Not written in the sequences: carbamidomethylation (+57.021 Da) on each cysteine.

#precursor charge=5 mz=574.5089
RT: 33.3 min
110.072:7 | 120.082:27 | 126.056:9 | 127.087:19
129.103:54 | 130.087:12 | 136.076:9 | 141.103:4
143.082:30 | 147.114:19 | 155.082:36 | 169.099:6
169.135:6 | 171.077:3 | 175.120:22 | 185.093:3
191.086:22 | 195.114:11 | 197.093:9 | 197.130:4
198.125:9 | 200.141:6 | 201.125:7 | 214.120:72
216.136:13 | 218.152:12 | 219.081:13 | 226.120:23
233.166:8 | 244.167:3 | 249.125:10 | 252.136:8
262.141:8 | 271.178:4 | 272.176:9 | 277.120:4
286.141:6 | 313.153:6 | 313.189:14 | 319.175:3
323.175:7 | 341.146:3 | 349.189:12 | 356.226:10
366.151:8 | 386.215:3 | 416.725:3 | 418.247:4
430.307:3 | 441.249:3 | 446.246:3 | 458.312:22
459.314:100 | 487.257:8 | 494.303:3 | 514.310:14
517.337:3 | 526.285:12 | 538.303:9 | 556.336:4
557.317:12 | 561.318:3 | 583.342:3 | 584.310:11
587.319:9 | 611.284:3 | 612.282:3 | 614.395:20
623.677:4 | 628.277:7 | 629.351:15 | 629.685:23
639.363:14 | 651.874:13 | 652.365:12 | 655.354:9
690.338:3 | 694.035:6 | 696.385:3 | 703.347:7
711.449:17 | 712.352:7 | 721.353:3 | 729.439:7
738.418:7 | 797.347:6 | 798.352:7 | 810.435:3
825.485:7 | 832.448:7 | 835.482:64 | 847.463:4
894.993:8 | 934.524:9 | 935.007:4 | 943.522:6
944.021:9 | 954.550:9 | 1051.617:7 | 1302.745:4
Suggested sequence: PGPPPQSKPNSSFRPPQ(deam)KDNPPSLVAK
How sure: likely
Other possibilities: PGPPPQSKPN(deam)SSFRPPQKDNPPSLVAK - unlikely; PGPPPQ(deam)SKPNSSFRPPQKDNPPSLVAK - unlikely; PGPPPQSKPNSSFRPPQKDN(deam)PPSLVAK - unlikely
These differ only in where the modification sits.
Protein match: Serine/threonine-protein kinase PAK 6 (PAK6, Q9NQU5) | Position in protein: 279-305 | Protein's organism: Homo sapiens
Labelled peaks under the best match: imm F (120.082), a2 (127.087), y1-H2O (129.103), y1-NH3 (130.087), y1 (147.114), b2 (155.082), y2-H2O (200.141), y2-NH3 (201.125), y2 (218.152), b3 (252.136), internal PQS (313.153), internal SKP (313.189), internal PPQ (323.175), b4 (349.189), y7 2+ (356.226), b8-H2O 2+ (386.215), a5 (418.247), y4 (430.307), internal PQSK (441.249), b5 (446.246), internal PPSLV (494.303), y5 (517.337), internal PPQSK (538.303), y6 (614.395), y17 3+ (623.677), y19 3+ (694.035), y13 2+ (696.385), y7 (711.449), y8 (825.485), y17 2+ (935.007)

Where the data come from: Sampled organism(s): Homo sapiens. Digestion of the proteins employed trypsin. Fragment ions were generated by HCD.